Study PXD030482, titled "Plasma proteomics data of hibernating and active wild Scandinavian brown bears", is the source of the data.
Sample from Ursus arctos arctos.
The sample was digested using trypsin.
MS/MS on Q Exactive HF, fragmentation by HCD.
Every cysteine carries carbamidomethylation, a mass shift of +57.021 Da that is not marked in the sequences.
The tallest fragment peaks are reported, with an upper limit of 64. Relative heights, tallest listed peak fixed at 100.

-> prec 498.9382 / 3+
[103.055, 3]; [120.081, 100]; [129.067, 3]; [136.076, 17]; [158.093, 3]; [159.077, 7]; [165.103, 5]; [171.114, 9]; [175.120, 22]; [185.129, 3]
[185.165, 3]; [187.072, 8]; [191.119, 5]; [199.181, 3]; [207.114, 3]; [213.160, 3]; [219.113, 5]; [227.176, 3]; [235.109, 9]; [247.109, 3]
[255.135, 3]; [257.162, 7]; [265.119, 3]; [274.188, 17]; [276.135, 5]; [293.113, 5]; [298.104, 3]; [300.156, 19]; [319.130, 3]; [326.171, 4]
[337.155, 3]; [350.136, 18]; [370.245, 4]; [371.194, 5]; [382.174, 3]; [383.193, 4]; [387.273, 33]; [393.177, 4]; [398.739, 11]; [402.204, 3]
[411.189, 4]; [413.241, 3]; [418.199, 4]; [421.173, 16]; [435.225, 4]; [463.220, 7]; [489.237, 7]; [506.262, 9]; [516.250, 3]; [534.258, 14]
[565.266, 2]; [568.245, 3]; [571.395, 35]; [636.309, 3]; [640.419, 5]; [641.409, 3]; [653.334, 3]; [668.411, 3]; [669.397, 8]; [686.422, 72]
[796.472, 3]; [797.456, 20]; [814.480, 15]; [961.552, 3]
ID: LGEYAFQN[Deamidated]ALLVR (0.99)
PTMs: deamidation on N8
Elemental formula: C69H107N17O20
Intensity explained: 84%
Bond coverage: 10 of 12
Measured neutral mass: 1493.793 Da
Fragment ions:
[103.055, 3] "?"; [120.081, 100] "imm. F"; [129.067, 3] "?"; [136.076, 17] "imm. Y"; [158.093, 3] "y1-NH3"; [159.077, 7] "internal-GE-CO"; [165.103, 5] "?"; [171.114, 9] "b2"; [175.120, 22] "y1"; [185.129, 3] "internal-AL"
[185.165, 3] "internal-LV-CO"; [187.072, 8] "internal-GE"; [191.119, 5] "internal-AF-CO"; [199.181, 3] "internal-LL-CO"; [207.114, 3] "internal-YA-CO"; [213.160, 3] "internal-LV"; [219.113, 5] "internal-AF"; [227.176, 3] "internal-LL"; [235.109, 9] "internal-YA"; [247.109, 3] "?"
[255.135, 3] "?"; [257.162, 7] "y2-NH3"; [265.119, 3] "internal-EY-CO"; [274.188, 17] "y2"; [276.135, 5] "internal-FQ"; [293.113, 5] "internal-EY"; [298.104, 3] "?"; [300.156, 19] "b3"; [319.130, 3] "?"; [326.171, 4] "?"
[337.155, 3] "?"; [350.136, 18] "internal-GEY"; [370.245, 4] "y3-NH3"; [371.194, 5] "?"; [382.174, 3] "?"; [383.193, 4] "?"; [387.273, 33] "y3"; [393.177, 4] "?"; [398.739, 11] "?"; [402.204, 3] "?"
[411.189, 4] "?"; [413.241, 3] "internal-N[Deamidated]ALL"; [418.199, 4] "?"; [421.173, 16] "internal-GEYA"; [435.225, 4] "a4"; [463.220, 7] "b4"; [489.237, 7] "?"; [506.262, 9] "a5"; [516.250, 3] "b5-H2O"; [534.258, 14] "b5"
[565.266, 2] "?"; [568.245, 3] "?"; [571.395, 35] "y5"; [636.309, 3] "?"; [640.419, 5] "?"; [641.409, 3] "?"; [653.334, 3] "?"; [668.411, 3] "?"; [669.397, 8] "y6-NH3"; [686.422, 72] "y6"
[796.472, 3] "?"; [797.456, 20] "y7-NH3"; [814.480, 15] "y7"; [961.552, 3] "y8"